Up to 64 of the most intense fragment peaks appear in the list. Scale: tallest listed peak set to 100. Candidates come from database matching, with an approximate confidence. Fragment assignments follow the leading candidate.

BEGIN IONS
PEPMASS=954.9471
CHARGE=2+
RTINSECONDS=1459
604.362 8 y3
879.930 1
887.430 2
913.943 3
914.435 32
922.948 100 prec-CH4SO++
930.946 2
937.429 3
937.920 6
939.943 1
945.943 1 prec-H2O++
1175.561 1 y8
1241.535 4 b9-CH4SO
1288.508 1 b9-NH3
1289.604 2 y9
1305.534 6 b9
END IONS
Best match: [TMT6plex]-NM[Oxidation]ENNNNNDNNK[TMT6plex]
Conf.: 0.90
Molecular formula: C68[13C]8H123N23[15N]2O30S | Calculated mass: 1907.8797 Da | Protein: 26S protease regulatory subunit 8, putative (PF3D7_1248900, Q8I4U5) | Location: 25-36 | Protein's organism: Plasmodium falciparum | Residues the ladder does not order: N1-E3, N5-D9, N10-K12

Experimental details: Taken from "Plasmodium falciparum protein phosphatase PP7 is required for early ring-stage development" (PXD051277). The specimen is from Plasmodium falciparum 3D7. The proteins underwent trypsin digestion. Precursors were fragmented using CID; instrument: Orbitrap Eclipse.